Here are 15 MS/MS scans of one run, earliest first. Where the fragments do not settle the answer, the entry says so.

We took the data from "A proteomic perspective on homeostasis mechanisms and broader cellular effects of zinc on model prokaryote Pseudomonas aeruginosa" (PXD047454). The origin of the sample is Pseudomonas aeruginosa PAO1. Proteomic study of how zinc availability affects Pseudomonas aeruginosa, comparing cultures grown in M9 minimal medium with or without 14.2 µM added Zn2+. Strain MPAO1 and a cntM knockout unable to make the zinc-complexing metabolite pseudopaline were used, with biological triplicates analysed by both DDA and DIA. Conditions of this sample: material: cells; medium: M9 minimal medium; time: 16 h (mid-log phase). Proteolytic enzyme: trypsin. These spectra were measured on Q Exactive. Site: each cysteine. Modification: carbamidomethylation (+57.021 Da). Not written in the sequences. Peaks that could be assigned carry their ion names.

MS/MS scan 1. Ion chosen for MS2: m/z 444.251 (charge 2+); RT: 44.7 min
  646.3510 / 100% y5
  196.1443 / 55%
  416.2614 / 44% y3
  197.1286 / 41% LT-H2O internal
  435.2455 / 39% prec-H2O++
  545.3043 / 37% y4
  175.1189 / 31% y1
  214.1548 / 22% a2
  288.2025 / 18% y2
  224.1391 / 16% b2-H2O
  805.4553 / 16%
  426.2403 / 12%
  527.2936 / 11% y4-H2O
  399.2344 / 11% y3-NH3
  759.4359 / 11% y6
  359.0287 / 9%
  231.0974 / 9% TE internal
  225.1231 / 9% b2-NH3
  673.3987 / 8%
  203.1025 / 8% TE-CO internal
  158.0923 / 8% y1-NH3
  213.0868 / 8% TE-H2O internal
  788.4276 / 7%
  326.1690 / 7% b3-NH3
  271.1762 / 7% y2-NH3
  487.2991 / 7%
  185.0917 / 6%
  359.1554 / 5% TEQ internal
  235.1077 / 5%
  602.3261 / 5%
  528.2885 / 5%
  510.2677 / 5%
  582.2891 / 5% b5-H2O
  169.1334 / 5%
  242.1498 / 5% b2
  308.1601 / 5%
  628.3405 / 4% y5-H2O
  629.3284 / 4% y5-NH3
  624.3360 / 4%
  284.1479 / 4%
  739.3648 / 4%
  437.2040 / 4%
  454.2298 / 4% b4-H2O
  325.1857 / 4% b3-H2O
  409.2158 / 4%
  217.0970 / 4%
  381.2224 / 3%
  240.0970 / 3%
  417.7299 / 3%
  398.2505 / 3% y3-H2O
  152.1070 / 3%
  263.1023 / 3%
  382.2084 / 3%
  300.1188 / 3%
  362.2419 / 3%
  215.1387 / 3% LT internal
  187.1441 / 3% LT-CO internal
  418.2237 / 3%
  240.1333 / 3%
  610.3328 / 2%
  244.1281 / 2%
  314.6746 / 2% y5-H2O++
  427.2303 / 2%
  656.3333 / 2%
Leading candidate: QLTEQLR, 99%
Theoretical neutral mass: 886.4872 Da
Share of listed intensity explained: 69%
Cleavages seen: 6 of 6
Precursor neutral mass: 886.487 Da

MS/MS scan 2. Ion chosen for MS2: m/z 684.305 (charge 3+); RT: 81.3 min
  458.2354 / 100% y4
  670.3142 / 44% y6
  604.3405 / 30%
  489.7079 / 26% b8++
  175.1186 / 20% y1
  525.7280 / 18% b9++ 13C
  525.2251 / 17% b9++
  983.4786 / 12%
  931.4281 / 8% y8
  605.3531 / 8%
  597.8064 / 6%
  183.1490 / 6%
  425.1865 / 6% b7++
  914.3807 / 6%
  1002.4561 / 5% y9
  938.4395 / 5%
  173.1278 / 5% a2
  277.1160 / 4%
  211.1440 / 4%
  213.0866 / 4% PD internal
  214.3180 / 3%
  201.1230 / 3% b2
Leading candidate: TVHHMQDEAANFPDPADR, 90%
Theoretical neutral mass: 2049.8963 Da
Share of listed intensity explained: 75%
Cleavages seen: 8 of 17
Precursor neutral mass: 2049.893 Da

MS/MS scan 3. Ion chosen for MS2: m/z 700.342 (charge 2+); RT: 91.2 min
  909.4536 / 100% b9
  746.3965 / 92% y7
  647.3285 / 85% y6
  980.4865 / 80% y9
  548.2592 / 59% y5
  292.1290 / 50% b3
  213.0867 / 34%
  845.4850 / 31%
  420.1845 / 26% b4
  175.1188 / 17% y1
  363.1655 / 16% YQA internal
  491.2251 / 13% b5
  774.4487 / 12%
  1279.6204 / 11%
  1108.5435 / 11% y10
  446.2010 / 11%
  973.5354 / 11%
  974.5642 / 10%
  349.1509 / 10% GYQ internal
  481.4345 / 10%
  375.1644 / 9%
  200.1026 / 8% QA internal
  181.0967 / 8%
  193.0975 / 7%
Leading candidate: AGYQAYVVGGCVR, 99%
Theoretical neutral mass: 1398.6714 Da
Share of listed intensity explained: 79%
Cleavages seen: 8 of 12
Precursor neutral mass: 1398.669 Da

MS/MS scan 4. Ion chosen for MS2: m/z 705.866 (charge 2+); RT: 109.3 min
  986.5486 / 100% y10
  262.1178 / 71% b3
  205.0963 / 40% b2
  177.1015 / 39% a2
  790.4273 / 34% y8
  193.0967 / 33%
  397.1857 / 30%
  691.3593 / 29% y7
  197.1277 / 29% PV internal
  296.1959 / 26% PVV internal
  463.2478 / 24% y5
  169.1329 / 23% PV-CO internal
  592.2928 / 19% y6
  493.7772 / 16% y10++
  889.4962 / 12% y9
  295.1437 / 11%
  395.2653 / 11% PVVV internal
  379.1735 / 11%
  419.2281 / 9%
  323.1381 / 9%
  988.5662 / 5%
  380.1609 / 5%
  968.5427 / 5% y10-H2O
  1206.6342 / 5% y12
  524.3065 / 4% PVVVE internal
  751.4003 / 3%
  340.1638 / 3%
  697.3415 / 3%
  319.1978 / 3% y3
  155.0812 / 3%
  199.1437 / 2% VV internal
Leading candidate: GFGYPVVVEGSTAK, 99%
Theoretical neutral mass: 1409.7191 Da
Share of listed intensity explained: 80%
Cleavages seen: 9 of 13
Precursor neutral mass: 1409.717 Da

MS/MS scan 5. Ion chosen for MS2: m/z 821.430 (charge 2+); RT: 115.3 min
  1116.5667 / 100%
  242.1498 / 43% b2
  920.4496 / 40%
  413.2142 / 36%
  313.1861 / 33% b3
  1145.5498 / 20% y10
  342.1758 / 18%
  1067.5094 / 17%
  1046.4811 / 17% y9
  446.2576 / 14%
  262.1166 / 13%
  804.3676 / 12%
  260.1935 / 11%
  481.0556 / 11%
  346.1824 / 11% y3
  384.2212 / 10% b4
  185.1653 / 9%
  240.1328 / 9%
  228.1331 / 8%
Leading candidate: LQAALVEQLSQDNGR, 90%
Theoretical neutral mass: 1640.8482 Da
Share of listed intensity explained: 31%
Cleavages seen: 6 of 14
Precursor neutral mass: 1640.845 Da

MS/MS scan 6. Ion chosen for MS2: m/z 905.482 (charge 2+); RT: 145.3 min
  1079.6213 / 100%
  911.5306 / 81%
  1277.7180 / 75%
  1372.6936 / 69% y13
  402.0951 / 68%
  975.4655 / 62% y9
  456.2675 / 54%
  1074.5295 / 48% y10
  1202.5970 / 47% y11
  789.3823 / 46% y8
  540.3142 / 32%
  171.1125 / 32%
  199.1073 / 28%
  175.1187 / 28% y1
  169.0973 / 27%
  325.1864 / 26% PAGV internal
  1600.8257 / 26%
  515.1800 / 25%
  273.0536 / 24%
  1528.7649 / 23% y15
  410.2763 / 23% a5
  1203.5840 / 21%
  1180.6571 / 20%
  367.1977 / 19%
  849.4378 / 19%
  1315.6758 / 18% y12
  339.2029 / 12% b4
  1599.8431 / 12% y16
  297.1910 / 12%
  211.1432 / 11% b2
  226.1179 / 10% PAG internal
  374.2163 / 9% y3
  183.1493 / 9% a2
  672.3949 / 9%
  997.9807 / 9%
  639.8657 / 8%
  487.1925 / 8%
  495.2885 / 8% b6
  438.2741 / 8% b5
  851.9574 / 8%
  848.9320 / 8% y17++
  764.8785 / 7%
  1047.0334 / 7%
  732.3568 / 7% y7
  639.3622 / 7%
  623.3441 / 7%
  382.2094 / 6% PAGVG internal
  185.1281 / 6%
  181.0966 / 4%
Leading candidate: LPAGVGLQVWGSAAEQAR, 99%
Theoretical neutral mass: 1808.9533 Da
Share of listed intensity explained: 40%
Cleavages seen: 13 of 17
Precursor neutral mass: 1808.949 Da

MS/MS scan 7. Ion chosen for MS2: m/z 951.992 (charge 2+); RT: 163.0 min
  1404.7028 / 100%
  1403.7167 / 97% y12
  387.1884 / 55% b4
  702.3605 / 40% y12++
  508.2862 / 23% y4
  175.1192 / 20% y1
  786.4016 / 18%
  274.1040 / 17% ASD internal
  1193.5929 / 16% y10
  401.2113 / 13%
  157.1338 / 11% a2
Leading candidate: IASDLPIDDQVLDYAVR, 45%; else IASDLPLDDQVLDYAVR, 45%
Precursor neutral mass: 1901.969 Da

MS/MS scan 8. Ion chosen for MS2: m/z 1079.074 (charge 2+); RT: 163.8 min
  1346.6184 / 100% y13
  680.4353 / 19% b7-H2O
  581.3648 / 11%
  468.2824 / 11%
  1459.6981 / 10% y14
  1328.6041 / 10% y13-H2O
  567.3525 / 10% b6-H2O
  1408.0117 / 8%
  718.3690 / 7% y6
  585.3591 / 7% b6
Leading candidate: VSIATLLLPSGQSGDESLNQK, 60%
Precursor neutral mass: 2156.133 Da

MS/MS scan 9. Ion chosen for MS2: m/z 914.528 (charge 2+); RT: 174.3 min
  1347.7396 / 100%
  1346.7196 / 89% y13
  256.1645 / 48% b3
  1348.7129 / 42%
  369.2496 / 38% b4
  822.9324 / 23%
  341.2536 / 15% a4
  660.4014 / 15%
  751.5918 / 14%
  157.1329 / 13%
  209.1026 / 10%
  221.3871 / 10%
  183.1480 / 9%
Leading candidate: AAILLPAGAQGPAFLVYR, 60%
Precursor neutral mass: 1827.041 Da

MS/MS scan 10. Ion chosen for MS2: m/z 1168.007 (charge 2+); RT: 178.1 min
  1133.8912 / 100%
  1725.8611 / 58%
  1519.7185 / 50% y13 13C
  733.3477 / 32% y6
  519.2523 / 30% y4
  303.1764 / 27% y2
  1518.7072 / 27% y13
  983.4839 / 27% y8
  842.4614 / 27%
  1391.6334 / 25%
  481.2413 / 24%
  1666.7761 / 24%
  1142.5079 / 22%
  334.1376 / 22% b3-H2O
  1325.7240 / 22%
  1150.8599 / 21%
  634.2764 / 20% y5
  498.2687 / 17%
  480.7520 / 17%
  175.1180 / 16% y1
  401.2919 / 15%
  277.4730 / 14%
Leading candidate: STYCGTFGAEFMHIVDSEQR, 90%
Theoretical neutral mass: 2334.0045 Da
Share of listed intensity explained: 39%
Cleavages seen: 7 of 19
Precursor neutral mass: 2333.999 Da

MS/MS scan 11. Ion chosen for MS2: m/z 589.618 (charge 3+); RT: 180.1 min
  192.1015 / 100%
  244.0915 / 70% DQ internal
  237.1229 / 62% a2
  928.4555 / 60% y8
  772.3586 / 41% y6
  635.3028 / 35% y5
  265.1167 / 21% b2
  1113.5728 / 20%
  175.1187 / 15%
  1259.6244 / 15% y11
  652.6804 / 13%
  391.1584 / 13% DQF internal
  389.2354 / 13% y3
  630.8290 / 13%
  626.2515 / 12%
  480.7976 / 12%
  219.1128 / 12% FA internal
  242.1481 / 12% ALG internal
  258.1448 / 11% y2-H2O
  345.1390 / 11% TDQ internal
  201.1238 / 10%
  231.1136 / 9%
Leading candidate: YTDQFALGVHMDLEK, 90%
Theoretical neutral mass: 1765.8345 Da
Share of listed intensity explained: 65%
Cleavages seen: 6 of 14
Precursor neutral mass: 1765.832 Da

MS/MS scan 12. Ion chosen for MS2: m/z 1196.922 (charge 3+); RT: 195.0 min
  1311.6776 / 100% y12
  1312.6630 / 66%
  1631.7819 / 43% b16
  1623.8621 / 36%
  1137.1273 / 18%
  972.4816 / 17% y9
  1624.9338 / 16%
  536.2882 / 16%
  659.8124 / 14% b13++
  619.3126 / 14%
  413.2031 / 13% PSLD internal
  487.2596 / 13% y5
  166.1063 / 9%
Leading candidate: HAHFVLDGSGPAELEAPSLDAYPEIVWEAGPSAR, 60%
Precursor neutral mass: 3587.744 Da

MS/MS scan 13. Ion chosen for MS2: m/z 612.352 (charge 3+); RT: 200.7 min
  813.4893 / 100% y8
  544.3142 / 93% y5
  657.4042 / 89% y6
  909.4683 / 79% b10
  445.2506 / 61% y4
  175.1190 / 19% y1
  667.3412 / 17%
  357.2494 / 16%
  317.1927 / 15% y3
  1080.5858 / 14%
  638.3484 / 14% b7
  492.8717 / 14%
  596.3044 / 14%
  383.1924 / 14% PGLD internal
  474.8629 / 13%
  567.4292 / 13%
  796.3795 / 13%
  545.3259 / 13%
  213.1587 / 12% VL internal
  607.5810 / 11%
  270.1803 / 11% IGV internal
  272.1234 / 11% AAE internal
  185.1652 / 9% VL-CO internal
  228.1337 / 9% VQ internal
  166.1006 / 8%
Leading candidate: LPGLDAAAAEIGVLVQAAR, 90%
Theoretical neutral mass: 1834.0312 Da
Share of listed intensity explained: 78%
Cleavages seen: 8 of 18
Precursor neutral mass: 1834.034 Da

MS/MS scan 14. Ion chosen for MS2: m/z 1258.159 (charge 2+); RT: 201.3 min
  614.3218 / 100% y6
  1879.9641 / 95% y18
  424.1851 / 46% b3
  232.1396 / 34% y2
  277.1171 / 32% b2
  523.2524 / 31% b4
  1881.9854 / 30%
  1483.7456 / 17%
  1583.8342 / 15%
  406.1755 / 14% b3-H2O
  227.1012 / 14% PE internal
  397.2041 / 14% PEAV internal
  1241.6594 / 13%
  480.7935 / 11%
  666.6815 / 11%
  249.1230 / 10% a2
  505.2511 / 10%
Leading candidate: EFFVLPEAVIEENVATLPGLDGR, 90%
Theoretical neutral mass: 2514.3006 Da
Share of listed intensity explained: 79%
Cleavages seen: 6 of 22
Precursor neutral mass: 2514.303 Da

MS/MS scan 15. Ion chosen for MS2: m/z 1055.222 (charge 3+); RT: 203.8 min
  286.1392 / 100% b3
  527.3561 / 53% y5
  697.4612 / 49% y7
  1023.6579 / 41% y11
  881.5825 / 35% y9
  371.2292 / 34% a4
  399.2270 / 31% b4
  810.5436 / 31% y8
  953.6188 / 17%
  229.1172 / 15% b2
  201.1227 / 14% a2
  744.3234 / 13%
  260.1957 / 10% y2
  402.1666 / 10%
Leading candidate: DLGIPTPDFADVQSQADLDAAAAAIGLPAVLK, 90%
Theoretical neutral mass: 3162.6449 Da
Share of listed intensity explained: 91%
Cleavages seen: 9 of 31
Precursor neutral mass: 3162.644 Da